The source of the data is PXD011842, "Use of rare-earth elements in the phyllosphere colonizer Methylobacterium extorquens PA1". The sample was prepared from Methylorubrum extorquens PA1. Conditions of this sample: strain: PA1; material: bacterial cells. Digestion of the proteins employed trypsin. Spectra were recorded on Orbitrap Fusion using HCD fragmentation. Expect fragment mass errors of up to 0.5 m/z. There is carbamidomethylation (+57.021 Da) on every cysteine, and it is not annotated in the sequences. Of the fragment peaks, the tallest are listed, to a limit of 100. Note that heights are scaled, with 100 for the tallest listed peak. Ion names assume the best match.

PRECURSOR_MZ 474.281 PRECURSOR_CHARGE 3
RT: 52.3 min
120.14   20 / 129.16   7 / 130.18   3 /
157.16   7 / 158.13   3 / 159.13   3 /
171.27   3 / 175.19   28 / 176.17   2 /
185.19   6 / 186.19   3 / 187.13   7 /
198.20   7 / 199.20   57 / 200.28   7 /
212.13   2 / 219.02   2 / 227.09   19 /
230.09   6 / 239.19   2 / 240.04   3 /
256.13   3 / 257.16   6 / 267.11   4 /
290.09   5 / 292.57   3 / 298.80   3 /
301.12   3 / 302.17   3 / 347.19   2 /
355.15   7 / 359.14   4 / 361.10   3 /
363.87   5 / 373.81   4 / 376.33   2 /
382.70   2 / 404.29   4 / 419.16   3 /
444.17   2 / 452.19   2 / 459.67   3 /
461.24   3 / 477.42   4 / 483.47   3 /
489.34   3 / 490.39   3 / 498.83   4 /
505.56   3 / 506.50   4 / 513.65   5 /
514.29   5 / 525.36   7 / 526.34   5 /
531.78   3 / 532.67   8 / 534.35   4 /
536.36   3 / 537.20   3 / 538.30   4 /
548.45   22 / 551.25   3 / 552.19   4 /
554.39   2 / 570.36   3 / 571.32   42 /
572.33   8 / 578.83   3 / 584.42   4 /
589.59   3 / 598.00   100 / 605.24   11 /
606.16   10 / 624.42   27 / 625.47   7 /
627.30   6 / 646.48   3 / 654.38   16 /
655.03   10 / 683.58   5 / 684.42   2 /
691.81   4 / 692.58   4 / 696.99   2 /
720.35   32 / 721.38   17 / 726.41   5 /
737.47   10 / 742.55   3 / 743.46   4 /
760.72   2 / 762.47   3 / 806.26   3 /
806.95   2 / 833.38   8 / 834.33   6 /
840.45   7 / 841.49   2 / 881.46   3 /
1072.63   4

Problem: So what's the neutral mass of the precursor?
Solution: 1419.821 Da, the result of (m/z minus 1.00728) times 3.

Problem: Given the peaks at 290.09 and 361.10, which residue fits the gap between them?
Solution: The residue matching the gap of 71.01 is alanine (A), residue mass 71.04.

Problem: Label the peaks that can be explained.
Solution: 175.19 y1 +R, 290.09 y2 +D, 361.10 y3 +A, 571.32 y5 +PL, 743.46 y7 +GD, 840.45 y8 +P, 548.45 y10^2 +VR, 598.00 y11^2 +V, 654.38 y12^2 +L, 227.09 b2 +LL, 199.20 a2, 572.33 y5 13C, 841.49 y8 13C

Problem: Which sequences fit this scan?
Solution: LLVVRPGDPLADR
Probability: 99%

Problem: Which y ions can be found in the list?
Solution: y1, y2, y3, y5, y7, y8, y10, y11 and y12.